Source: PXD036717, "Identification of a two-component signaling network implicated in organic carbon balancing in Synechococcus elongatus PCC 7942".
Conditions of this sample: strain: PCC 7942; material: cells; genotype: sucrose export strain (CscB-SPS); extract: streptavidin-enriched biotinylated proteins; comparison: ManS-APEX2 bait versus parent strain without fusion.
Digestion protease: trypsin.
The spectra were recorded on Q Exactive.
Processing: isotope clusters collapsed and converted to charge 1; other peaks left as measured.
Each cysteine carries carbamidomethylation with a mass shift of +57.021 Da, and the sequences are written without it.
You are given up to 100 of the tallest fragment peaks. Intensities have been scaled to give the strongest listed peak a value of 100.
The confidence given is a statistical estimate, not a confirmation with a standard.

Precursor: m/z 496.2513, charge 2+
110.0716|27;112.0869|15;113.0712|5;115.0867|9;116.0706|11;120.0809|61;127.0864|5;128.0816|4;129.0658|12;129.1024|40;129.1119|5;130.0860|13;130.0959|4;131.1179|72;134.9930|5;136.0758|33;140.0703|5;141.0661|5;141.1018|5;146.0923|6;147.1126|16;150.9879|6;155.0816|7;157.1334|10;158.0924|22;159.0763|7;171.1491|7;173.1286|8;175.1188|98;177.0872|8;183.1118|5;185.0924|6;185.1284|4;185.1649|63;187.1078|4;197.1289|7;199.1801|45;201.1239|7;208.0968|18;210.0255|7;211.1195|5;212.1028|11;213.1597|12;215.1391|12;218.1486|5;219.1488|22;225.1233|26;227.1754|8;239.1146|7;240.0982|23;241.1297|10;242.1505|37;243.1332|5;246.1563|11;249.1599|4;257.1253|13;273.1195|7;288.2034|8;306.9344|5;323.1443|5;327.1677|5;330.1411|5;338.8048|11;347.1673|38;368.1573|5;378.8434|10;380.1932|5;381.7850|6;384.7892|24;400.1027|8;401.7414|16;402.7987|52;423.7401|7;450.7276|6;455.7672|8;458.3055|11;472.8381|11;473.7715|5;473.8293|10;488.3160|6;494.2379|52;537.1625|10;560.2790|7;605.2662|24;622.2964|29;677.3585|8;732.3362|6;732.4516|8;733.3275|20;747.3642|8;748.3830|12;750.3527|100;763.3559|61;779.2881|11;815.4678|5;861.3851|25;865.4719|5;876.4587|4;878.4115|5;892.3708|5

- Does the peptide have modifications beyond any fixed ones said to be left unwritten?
  None to report.

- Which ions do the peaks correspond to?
  112.0869 [immonium R-NH3]; 120.0809 [immonium F]; 129.1119 [immonium R]; 158.0924 [y1-NH3]; 175.1188 [y1]; 225.1233 [b2-NH3]; 242.1505 [b2]; 273.1195 [y2-NH3]; 330.1411 [y3-NH3]; 347.1673 [y3]; 494.2379 [y4]; 605.2662 [y5-NH3]; 622.2964 [y5]; 732.3362 [y6-H2O]; 733.3275 [y6-NH3]; 750.3527 [y6]; 861.3851 [y7-NH3]; 878.4115 [y7]

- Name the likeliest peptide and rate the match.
  1. LQQQFGDR (99%)

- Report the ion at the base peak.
  Ion: y6. m/z: 750.3527. Corresponds to the last 6 residues (QQFGDR), charge 1+.

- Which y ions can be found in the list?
  y1, y3, y4, y5, y6 and y7.